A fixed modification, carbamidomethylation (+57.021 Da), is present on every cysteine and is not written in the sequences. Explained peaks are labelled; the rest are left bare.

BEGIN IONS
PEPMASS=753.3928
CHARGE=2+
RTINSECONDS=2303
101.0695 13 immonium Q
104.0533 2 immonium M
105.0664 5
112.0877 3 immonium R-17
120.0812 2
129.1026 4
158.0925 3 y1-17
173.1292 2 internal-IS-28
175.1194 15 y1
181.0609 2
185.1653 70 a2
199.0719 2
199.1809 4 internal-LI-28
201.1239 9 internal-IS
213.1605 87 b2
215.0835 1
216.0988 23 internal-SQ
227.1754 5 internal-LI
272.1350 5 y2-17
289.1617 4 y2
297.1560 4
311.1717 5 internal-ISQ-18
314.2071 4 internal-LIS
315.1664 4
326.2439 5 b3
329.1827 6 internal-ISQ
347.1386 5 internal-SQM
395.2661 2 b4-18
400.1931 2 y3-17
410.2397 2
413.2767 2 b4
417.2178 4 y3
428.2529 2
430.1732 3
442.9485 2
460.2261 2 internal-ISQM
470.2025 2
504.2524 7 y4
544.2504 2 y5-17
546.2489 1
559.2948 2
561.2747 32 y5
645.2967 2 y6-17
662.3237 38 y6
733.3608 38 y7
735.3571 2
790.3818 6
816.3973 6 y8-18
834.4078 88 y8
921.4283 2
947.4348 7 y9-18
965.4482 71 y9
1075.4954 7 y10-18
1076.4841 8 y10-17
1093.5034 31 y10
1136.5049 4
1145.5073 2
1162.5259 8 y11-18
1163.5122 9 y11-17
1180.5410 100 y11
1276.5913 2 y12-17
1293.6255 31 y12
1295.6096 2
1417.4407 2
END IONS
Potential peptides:
1. VLISQMTATGSQNR	99%
Matched intensity: 93%; Bond coverage: 12 of 13; Measured neutral mass: 1504.771 Da; Order not shown by the fragments: V1-L2

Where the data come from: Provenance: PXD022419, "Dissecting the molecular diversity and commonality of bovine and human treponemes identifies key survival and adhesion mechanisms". Conditions of this sample: material: cell pellet. The proteins had been digested by trypsin. The instrument was Q Exactive.